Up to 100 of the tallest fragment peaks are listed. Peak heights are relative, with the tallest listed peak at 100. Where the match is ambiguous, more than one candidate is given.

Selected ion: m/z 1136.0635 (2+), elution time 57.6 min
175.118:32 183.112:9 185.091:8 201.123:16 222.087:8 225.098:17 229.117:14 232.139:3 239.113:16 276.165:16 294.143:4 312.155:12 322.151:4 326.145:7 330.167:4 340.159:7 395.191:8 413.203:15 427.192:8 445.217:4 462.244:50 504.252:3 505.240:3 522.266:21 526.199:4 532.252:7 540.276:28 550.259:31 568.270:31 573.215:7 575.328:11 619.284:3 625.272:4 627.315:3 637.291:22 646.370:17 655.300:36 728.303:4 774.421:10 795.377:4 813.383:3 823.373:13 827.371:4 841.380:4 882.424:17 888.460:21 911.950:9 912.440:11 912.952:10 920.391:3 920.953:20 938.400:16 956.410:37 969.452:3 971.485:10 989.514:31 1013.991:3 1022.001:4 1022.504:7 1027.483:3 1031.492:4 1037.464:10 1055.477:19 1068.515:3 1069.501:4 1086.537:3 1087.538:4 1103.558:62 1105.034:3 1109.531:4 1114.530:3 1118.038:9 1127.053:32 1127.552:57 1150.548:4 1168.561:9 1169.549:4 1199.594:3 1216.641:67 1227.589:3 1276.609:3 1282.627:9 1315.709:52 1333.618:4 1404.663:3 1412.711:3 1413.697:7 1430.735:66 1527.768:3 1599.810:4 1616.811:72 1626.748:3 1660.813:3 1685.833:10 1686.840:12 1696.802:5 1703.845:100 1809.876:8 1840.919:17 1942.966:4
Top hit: EVTTHSWDVLNTNQAIWTR
Conf.: very strong
Other candidates: none
Modifications: none
Precursor mass error: +2.0 ppm
Bonds covered: 17 of 18
From protein: Heat shock protein 90 (PTTT1_LOCUS36965, A0A8J9SS28)
Organism: Phaeodactylum tricornutum
Measured neutral mass: 2270.112 Da
Order taken from the database: E1-V2
Fragment annotation: y1 = 175.118; a2 = 201.123; int HS = 225.098; b2 = 229.117; int TH = 239.113; y2 = 276.165; b3-H2O = 312.155; int TTH-H2O = 322.151; int THS = 326.145; b3 = 330.167; int TTH = 340.159; b4-H2O = 413.203; int TTHS = 427.192; y3-NH3 = 445.217; y3 = 462.244; a5 = 540.276; b5-H2O = 550.259; b5 = 568.270; y4 = 575.328; b6-H2O = 637.291; y5 = 646.370; b6 = 655.300; y6 = 774.421; b14^2 = 813.383; b7-H2O = 823.373; b7 = 841.380; y7 = 888.460; y15-H2O^2 = 911.950; y15-NH3^2 = 912.440; y15^2 = 920.953; b8-H2O = 938.400; b8 = 956.410; y16^2 = 971.485; y8 = 989.514; y17^2 = 1022.001; y17^2 M+1 = 1022.504; a9 = 1027.483; b9-H2O = 1037.464; b9 = 1055.477; y9-NH3 = 1086.537; y9-NH3 M+1 = 1087.538; y9 = 1103.558; parent-H2O^2 = 1127.053; parent-NH3^2 = 1127.552; b10-H2O = 1150.548; b10 = 1168.561; y10 = 1216.641; y11 = 1315.709; y12-H2O = 1412.711; y12-NH3 = 1413.697; y12 = 1430.735; y13 = 1616.811; y14-H2O = 1685.833; y14-NH3 = 1686.840; b15 = 1696.802; y14 = 1703.845; b16 = 1809.876; y15 = 1840.919

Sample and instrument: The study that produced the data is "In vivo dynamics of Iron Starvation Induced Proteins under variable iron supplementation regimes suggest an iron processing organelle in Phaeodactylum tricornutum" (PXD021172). The sample is from Phaeodactylum tricornutum. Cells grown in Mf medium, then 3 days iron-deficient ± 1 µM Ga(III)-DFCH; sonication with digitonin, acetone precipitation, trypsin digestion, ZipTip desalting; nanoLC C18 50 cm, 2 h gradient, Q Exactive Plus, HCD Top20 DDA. Sample conditions: material: cells. Proteolysis: trypsin. For these measurements the instrument was Q Exactive Plus.